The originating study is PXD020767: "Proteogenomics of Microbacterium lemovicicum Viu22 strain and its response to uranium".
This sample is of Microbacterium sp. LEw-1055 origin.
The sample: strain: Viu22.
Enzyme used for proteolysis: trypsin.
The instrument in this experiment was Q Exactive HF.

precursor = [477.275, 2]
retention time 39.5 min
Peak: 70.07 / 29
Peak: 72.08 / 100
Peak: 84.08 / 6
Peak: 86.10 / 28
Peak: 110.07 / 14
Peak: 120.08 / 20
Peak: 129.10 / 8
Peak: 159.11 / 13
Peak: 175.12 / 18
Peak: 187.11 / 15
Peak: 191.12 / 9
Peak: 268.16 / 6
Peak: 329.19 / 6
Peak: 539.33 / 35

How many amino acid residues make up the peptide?
Its length is 9 residues.

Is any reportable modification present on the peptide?
Nope.

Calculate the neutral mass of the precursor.
Multiplying (m/z − 1.00728) by 2 gives a neutral mass of 952.535 Da.

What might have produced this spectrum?
VSVEPLGPR
Estimated probability: 0.99

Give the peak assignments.
m/z 70.07: imm(P)
m/z 72.08: imm(V)
m/z 86.10: imm(L/I)
m/z 159.11: a2+
m/z 175.12: y1+
m/z 187.11: b2+
m/z 268.16: b3-H2O+
m/z 329.19: y3+
m/z 539.33: y5+

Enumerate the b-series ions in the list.
b2.

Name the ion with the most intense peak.
m/z: 72.08 | Ion: imm(V) | Description: the immonium ion of valine

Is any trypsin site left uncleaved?
No missed cleavages.

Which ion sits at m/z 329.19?
The peak at m/z 329.19 comes from y3+, that is, the last 3 residues (GPR), charge 1+.